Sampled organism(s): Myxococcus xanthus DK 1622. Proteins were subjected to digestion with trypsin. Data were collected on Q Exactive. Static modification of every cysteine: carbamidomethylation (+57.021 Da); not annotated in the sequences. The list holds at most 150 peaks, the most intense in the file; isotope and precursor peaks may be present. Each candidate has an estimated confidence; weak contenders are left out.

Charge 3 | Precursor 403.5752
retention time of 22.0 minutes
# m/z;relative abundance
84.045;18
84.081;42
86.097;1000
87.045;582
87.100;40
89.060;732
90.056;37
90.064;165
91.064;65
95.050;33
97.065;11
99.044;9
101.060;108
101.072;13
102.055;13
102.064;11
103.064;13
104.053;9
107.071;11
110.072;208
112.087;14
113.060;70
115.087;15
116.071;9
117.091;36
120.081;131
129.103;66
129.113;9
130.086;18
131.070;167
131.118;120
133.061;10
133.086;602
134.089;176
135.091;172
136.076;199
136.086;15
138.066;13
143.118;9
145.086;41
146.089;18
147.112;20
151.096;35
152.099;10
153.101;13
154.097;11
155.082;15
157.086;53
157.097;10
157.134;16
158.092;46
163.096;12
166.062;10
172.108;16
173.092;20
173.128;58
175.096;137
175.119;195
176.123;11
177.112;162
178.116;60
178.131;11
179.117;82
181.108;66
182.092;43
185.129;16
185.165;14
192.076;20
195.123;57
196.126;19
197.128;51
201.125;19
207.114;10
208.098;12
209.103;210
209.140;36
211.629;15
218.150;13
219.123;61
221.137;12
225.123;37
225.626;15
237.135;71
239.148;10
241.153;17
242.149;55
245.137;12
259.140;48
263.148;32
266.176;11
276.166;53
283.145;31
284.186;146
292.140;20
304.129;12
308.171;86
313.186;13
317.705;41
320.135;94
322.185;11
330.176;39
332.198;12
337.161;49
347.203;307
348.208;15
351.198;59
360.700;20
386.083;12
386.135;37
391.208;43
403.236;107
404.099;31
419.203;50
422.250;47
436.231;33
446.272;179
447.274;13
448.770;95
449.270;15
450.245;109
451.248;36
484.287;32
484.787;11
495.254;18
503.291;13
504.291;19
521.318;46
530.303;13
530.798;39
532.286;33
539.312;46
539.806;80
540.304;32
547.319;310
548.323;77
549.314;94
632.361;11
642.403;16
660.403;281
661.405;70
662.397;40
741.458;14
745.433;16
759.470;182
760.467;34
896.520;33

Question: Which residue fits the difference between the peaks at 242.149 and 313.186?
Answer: The two peaks differ by 71.037; this matches alanine (A), residue mass 71.037.

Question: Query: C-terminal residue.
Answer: R (arginine).

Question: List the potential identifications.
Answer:
1) LQAHVLTVATR | 99%

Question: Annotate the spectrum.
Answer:
m/z 86.097: Imm-L/I
m/z 547.319: y5
m/z 347.203: y3
m/z 660.403: y6
m/z 110.072: Imm-H
m/z 175.119: y1
m/z 759.470: y7
m/z 446.272: y4
m/z 450.245: b4
m/z 448.770: y8^2
m/z 549.314: b5
m/z 308.171: int. AHV
m/z 539.806: y10-NH3^2
m/z 548.323: y5+i
m/z 661.405: y6+i
m/z 242.149: b2
m/z 276.166: y2
m/z 337.161: int. QAH
m/z 259.140: y2-NH3
m/z 422.250: a4
m/z 539.312: y10-H2O^2
m/z 158.092: y1-NH3
m/z 521.318: a5
m/z 87.100: Imm-L/I+i
m/z 662.397: b6
m/z 330.176: y3-NH3
m/z 225.123: b2-NH3
m/z 451.248: b4+i
m/z 760.467: y7+i
m/z 436.231: int. QAHV
m/z 532.286: b5-NH3
m/z 484.287: y9^2
m/z 540.304: y10-NH3^2+i
m/z 84.045: Imm-Q-NH3
m/z 745.433: b7-H2O
m/z 348.208: y3+i
m/z 449.270: y8^2+i
m/z 112.087: Imm-R-NH3
m/z 741.458: y7-H2O
m/z 313.186: b3
m/z 447.274: y4+i
m/z 101.072: Imm-Q
m/z 484.787: y9^2+i
m/z 176.123: y1+i
m/z 129.113: Imm-R